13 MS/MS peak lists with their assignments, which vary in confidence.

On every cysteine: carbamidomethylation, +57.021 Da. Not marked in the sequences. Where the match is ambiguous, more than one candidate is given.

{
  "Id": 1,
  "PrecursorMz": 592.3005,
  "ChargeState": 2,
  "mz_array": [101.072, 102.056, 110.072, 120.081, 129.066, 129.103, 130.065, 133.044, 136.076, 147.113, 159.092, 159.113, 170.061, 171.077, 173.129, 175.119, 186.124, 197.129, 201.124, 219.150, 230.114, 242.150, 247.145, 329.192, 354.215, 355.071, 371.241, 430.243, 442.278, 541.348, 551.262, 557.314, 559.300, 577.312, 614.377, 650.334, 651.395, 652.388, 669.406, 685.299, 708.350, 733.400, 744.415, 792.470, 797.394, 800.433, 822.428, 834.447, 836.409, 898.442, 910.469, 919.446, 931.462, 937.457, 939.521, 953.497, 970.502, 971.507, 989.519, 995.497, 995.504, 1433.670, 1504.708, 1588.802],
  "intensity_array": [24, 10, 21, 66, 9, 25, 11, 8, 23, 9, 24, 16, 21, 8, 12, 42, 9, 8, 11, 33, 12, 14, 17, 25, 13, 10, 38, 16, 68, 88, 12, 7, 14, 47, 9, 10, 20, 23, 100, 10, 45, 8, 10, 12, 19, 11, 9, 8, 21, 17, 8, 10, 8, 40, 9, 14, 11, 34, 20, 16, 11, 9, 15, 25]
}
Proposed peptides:
* VFTQMFTPGR (confidence 0.99)
Formula: C54H82N14O14S
Explained intensity: 30%
Stretches of unproven order: V1-F2, P8-G9
Explained peaks: 175.12: y1, 329.19: y3, 430.24: y4, 577.31: y5, 708.35: y6, 836.41: y7, 937.46: y8, 247.15: b2, 559.30: y5-H2O, 919.45: y8-H2O, 219.15: a2, 101.07: immonium Q, 120.08: immonium F

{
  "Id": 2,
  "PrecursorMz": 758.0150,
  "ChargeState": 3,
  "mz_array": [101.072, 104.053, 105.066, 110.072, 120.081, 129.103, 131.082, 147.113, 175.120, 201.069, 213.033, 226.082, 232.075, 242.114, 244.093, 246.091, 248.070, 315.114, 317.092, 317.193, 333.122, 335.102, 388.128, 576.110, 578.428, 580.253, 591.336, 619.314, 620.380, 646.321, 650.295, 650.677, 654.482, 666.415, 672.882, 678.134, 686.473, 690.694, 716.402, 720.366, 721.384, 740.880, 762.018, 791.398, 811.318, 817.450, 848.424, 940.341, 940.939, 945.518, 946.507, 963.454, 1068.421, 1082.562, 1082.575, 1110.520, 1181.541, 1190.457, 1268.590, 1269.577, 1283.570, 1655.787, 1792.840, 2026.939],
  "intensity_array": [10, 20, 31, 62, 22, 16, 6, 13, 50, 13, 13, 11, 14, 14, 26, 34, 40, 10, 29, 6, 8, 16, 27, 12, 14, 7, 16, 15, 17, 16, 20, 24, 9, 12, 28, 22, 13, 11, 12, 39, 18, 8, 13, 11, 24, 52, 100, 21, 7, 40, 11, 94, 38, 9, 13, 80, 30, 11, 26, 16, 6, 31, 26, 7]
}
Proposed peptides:
* MNFSHGSHEYHQTTINNVR (confidence 0.90)
Formula: C96H142N32O31S
Explained intensity: 27%
Stretches of unproven order: M1-N2, F3-S4, G6-Y10, T14-V18
Explained peaks: 175.12: y1, 716.40: y6, 817.45: y7, 945.52: y8, 1082.58: y9, 1655.79: y14, 1792.84: y15, 2026.94: y17, 246.09: b2, 1190.46: b10, 101.07: immonium Q, 104.05: immonium M, 110.07: immonium H, 120.08: immonium F

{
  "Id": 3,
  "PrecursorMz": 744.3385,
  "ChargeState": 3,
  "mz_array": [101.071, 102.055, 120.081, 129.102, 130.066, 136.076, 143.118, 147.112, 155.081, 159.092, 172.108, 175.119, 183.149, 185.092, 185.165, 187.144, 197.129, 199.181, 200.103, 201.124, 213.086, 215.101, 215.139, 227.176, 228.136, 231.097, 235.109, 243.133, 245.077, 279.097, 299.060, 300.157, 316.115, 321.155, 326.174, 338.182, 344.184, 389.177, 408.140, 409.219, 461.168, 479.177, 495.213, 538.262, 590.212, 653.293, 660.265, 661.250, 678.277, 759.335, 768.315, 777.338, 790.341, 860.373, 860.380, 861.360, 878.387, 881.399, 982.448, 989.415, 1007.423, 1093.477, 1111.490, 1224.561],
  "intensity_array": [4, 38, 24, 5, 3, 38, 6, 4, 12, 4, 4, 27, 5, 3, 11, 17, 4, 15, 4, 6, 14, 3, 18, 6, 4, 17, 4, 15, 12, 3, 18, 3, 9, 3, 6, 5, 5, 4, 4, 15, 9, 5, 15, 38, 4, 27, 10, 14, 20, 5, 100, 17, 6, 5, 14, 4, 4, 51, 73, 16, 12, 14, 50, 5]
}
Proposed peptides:
* QAYDEAVTELETLDDEAYR (confidence 0.99)
Formula: C95H143N23O39
Explained intensity: 84%
Stretches of unproven order: Q1-A2, Y3-A6
Explained peaks: 175.12: y1, 338.18: y2, 409.22: y3, 538.26: y4, 653.29: y5, 768.32: y6, 881.40: y7, 982.45: y8, 1111.49: y9, 1224.56: y10, 200.10: b2, 678.28: b6, 777.34: b7, 878.39: b8, 1007.42: b9, 321.16: y2-NH3, 1093.48: y9-H2O, 461.17: b4-NH3, 590.21: b5-NH3, 660.27: b6-H2O, 661.25: b6-NH3, 759.34: b7-H2O, 860.38: b8-H2O, 861.36: b8-NH3, 989.42: b9-H2O, 101.07: a1, 172.11: a2, 187.14: internal-TL-CO, 197.13: internal-TL-H2O, 201.12: internal-VT, 213.09: internal-TE-H2O, 215.14: internal-TL, 231.10: internal-TE, 235.11: internal-AY, 243.13: internal-EL, 245.08: internal-DE, 279.10: internal-YD, 300.16: internal-EAV, 316.12: internal-DEA, 326.17: internal-TEL-H2O, 344.18: internal-TEL, 408.14: internal-YDE, 479.18: internal-AYDE, 102.06: immonium E, 136.08: immonium Y

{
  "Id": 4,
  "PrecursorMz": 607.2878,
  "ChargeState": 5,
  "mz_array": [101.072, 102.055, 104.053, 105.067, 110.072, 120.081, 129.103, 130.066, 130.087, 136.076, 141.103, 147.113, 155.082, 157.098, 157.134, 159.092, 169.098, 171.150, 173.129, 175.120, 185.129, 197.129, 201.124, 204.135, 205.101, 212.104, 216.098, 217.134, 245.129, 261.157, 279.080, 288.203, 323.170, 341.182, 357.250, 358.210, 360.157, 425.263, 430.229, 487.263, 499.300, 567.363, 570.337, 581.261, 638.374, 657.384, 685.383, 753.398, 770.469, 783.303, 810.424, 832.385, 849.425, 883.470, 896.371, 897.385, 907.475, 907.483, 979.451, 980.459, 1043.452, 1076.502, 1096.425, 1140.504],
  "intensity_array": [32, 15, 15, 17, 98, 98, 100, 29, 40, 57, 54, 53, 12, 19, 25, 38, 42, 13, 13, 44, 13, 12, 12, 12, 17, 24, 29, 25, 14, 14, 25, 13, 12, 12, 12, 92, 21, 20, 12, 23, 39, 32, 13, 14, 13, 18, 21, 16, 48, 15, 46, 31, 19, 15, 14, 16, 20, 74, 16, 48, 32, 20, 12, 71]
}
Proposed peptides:
* RKVDWLASQLNSSNHTVSCMHSEMSK (confidence 0.60)
Explained peaks: 147.11: y1, 581.26: y5, 1096.43: y9, 499.30: b4, 685.38: b5, 129.10: y1-H2O, 130.09: y1-NH3, 657.38: a5, 101.07: immonium Q, 102.06: immonium E, 104.05: immonium M, 110.07: immonium H, 159.09: immonium W

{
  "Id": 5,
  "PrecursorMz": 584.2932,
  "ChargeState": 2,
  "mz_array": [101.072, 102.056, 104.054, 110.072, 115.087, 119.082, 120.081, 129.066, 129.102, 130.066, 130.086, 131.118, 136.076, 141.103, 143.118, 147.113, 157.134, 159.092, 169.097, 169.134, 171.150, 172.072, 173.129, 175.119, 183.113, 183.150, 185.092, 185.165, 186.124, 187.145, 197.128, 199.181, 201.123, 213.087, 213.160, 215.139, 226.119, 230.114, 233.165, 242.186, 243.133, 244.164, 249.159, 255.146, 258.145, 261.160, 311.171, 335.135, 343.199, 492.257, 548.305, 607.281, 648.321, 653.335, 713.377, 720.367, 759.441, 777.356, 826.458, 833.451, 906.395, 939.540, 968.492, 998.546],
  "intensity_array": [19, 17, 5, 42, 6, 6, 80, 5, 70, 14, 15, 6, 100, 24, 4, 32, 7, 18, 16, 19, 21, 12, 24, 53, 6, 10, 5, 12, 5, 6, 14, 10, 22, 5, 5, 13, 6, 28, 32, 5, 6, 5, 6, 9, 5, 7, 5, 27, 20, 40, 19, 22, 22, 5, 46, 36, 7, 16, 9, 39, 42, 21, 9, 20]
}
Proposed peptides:
* NGYLLDGYPR (confidence 0.99)
Formula: C53H78N14O16
Explained intensity: 27%
Stretches of unproven order: N1-G2, G7-P9
Explained peaks: 175.12: y1, 492.26: y4, 607.28: y5, 720.37: y6, 833.45: y7, 172.07: b2, 335.14: b3, 255.15: y2-NH3, 136.08: immonium Y

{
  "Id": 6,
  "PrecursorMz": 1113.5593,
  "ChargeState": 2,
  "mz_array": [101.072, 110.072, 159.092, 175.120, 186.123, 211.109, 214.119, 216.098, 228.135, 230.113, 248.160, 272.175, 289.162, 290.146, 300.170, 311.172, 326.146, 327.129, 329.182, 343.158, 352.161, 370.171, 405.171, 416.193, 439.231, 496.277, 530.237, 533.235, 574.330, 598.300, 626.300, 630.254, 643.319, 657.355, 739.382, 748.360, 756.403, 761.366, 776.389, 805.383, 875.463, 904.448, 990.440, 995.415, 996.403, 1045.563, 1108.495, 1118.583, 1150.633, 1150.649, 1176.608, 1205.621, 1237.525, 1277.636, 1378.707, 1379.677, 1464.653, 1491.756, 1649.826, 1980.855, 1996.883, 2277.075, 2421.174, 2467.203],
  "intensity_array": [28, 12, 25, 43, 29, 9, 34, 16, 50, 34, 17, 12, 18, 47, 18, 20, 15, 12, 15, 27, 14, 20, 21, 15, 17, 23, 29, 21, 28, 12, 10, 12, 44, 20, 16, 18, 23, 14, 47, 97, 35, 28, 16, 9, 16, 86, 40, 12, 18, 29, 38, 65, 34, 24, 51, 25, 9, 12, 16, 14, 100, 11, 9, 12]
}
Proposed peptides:
* NVESFGTLTTMGIVSDATLGGR (confidence 0.99)
Formula: C94H156N26O34S
Explained intensity: 33%
Stretches of unproven order: N1-V2, S4-F5, G6-T7, G12-I13, S15-D16, A17-L19
Explained peaks: 175.12: y1, 289.16: y3, 574.33: y6, 776.39: y8, 875.46: y9, 1045.56: y11, 1176.61: y12, 1277.64: y13, 1378.71: y14, 1491.76: y15, 1649.83: y17, 214.12: b2, 343.16: b3, 186.12: a2, 228.14: internal-LGG, 329.18: internal-TLGG

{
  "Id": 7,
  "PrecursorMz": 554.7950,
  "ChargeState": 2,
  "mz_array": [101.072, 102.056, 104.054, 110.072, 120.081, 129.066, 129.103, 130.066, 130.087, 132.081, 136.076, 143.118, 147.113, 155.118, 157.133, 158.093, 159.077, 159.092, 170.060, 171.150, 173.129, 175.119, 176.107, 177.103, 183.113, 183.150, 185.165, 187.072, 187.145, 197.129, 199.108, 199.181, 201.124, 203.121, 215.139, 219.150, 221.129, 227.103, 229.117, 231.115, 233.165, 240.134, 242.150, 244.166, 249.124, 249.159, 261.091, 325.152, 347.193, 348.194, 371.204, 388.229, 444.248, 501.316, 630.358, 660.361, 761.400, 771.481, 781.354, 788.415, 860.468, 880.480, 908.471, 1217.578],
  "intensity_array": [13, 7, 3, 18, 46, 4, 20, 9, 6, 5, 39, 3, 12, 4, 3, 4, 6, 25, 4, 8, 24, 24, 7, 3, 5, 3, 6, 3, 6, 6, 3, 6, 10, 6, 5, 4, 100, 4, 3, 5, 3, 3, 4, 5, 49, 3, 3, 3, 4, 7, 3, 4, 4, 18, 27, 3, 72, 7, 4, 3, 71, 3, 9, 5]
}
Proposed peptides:
* TFVMEINVR (confidence 0.99)
Formula: C49H81N13O14S
Explained intensity: 56%
Stretches of unproven order: T1-F2, N7-V8
Explained peaks: 175.12: y1, 388.23: y3, 501.32: y4, 630.36: y5, 761.40: y6, 860.47: y7, 249.12: b2, 348.19: b3, 158.09: y1-NH3, 371.20: y3-NH3, 231.12: b2-H2O, 221.13: a2, 261.09: internal-ME, 102.06: immonium E, 104.05: immonium M, 120.08: immonium F

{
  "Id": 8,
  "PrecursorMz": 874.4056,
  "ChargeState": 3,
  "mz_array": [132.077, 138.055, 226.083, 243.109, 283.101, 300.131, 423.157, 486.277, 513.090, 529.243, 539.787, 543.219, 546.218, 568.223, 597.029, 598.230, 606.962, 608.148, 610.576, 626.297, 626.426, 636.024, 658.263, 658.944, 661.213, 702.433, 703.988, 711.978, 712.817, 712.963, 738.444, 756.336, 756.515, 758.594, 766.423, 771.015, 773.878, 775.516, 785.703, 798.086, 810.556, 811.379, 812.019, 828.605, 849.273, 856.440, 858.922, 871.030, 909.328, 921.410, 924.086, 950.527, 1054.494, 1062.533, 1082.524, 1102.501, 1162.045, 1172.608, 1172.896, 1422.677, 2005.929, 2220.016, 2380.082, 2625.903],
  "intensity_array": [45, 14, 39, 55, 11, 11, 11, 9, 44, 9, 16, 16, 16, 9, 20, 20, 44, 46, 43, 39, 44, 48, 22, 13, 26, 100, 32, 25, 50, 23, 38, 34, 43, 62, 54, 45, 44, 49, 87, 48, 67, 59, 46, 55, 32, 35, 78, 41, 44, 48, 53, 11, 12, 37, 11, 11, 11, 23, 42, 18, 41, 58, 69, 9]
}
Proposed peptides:
* NQGTGGTGGAANAAASQSGATKEQETEK (confidence 0.60)
Explained peaks: 1422.68: y13, 2005.93: y21, 1082.52: y23^2+, 243.11: b2, 300.13: b3, 773.88: y15-H2O^2+, 1102.50: y24-NH3^2+, 226.08: b2-NH3, 283.10: b3-NH3, 921.41: b22-NH3^2+

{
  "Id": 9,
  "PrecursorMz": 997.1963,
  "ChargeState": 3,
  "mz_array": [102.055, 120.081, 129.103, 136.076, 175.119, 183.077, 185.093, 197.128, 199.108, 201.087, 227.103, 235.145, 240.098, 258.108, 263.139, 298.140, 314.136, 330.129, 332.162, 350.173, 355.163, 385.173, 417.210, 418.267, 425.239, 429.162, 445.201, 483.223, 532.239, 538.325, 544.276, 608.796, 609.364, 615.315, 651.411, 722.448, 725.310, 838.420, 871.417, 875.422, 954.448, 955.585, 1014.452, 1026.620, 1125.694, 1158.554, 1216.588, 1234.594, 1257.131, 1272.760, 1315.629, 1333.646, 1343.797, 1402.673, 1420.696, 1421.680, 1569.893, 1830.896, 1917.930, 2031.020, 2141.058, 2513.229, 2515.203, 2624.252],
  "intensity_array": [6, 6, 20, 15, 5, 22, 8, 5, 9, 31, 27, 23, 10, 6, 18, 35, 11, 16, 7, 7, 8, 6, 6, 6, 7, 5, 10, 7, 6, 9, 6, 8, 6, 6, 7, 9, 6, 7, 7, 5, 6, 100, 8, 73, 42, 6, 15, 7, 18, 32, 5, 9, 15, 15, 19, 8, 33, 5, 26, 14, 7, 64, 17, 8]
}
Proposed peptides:
* YVSLKPSEDAGSVSPEAFVAPVVELLASK (confidence 0.90)
Formula: C136H217N31O44
Explained intensity: 66%
Stretches of unproven order: Y1-V2, L4-S12, V13-S14, P15-E16, P21-L25, L26-K29
Explained peaks: 418.27: y4, 955.59: y9, 1026.62: y10, 1125.69: y11, 1272.76: y12, 1343.80: y13, 1569.89: y15, 263.14: b2, 350.17: b3, 1234.59: b12, 1420.70: b14, 129.10: y1-H2O, 332.16: b3-H2O, 1216.59: b12-H2O, 608.80: b12-H2O^2+, 235.15: a2, 183.08: internal-EA-H2O, 185.09: internal-PS, 197.13: internal-PV, 199.11: internal-PE-CO, 201.09: internal-EA, 227.10: internal-PE, 298.14: internal-PEA, 314.14: internal-PSE, 385.17: internal-SPEA, 425.24: internal-PVVE, 429.16: internal-PSED, 538.33: internal-PVVEL, 544.28: internal-PEAFV, 615.32: internal-PEAFVA, 651.41: internal-PVVELL, 102.06: immonium E, 120.08: immonium F, 136.08: immonium Y

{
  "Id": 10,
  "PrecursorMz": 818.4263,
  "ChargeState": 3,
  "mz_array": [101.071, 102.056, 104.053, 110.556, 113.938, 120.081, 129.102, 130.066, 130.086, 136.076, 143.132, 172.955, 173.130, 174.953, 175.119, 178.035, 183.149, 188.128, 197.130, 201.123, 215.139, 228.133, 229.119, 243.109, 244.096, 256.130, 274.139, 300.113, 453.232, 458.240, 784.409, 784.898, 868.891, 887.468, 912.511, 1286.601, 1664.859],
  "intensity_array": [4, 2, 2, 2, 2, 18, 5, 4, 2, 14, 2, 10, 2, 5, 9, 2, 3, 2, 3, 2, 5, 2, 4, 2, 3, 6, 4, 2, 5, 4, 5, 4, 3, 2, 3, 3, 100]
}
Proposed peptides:
* SSVLSAMLPPALVCFLTAHGPER (confidence 0.60)
Explained peaks: 175.12: y1, 458.24: y4, 784.41: y14^2+, 1664.86: y15, 274.14: b3, 256.13: b3-H2O, 173.13: internal-LS-CO, 197.13: internal-LT-H2O, 201.12: internal-LS, 215.14: internal-LT, 102.06: immonium E, 104.05: immonium M, 120.08: immonium F

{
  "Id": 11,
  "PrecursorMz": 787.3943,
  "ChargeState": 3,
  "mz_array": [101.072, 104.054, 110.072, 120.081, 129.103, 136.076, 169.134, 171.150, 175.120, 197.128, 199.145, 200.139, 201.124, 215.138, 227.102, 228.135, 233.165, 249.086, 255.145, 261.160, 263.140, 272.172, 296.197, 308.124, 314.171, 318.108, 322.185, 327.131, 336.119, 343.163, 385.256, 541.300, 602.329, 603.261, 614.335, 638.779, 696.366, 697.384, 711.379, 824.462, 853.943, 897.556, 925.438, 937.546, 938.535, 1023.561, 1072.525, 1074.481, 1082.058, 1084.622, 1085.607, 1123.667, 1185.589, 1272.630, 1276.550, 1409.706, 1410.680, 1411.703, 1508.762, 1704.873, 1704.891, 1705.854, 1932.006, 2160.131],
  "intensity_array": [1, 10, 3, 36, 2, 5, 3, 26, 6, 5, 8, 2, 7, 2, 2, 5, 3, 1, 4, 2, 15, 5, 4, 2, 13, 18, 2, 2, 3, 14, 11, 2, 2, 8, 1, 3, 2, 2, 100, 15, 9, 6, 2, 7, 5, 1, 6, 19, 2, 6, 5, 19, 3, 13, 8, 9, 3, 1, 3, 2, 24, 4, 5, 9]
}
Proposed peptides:
* VGGFLQGADDNMAFLIPNDLPR (confidence 0.90)
Formula: C105H162N28O32S
Explained intensity: 48%
Stretches of unproven order: V1-Q6, G7-N11, M12-A13, P17-D19
Explained peaks: 175.12: y1, 272.17: y2, 385.26: y3, 711.38: y6, 824.46: y7, 937.55: y8, 1084.62: y9, 602.33: b6, 1074.48: b11, 1276.55: b13, 255.15: y2-NH3, 129.10: a2, 233.17: internal-FL-CO, 261.16: internal-FL, 327.13: internal-PND, 343.16: internal-NDL, 101.07: immonium Q, 104.05: immonium M, 120.08: immonium F

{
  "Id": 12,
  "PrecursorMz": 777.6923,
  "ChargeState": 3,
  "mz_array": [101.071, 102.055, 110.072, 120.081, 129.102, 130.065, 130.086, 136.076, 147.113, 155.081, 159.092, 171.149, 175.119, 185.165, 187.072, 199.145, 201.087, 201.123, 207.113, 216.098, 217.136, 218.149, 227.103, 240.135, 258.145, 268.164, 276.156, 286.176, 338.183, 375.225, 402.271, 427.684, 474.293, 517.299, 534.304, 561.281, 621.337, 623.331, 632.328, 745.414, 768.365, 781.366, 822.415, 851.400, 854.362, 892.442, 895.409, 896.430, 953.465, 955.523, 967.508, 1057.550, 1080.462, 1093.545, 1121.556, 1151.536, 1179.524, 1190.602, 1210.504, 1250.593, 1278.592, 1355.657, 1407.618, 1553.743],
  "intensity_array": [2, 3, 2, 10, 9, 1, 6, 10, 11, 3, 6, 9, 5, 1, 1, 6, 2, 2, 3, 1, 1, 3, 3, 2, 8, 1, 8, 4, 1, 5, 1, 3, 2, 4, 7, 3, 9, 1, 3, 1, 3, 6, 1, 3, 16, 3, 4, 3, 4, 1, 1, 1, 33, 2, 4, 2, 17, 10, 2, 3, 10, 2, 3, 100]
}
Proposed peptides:
* FGPLAHICGPAEGENCSPVYR (confidence 0.99)
Formula: C101H151N29O31S2
Explained intensity: 19%
Stretches of unproven order: F1-H6, I7-G9, P10-A11, G13-E14, P18-V19
Explained peaks: 175.12: y1, 338.18: y2, 534.30: y4, 621.34: y5, 781.37: y6, 895.41: y7, 623.33: b6, 953.47: b9, 1121.56: b11, 561.28: b11^2+, 1250.59: b12, 102.06: immonium E, 110.07: immonium H, 120.08: immonium F, 136.08: immonium Y

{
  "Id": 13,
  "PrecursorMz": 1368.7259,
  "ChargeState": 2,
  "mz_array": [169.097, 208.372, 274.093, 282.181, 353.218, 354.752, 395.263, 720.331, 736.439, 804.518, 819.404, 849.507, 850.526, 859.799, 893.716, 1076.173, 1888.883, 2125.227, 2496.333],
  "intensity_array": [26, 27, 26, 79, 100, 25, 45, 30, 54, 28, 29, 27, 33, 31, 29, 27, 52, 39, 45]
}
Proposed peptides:
* APLAIGNVLPLGQITEGCIVCNVEAK (confidence 0.90)
Formula: C119H202N32O37S2
Explained intensity: 48%
Stretches of unproven order: A1-P2, I5-V8, L9-I19, C21-K26
Explained peaks: 720.33: y6, 819.40: y7, 169.10: b2, 282.18: b3, 353.22: b4, 736.44: b8, 395.26: internal-PLAI

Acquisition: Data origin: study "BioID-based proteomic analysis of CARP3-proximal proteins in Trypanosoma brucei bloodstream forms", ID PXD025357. Sample: Trypanosoma brucei. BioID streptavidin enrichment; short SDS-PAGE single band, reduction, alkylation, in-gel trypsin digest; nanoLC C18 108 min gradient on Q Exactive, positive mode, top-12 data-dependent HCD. Proteins were proteolysed with trypsin. Data were collected on Q Exactive. Note that fragments of known charge are reported as if singly charged.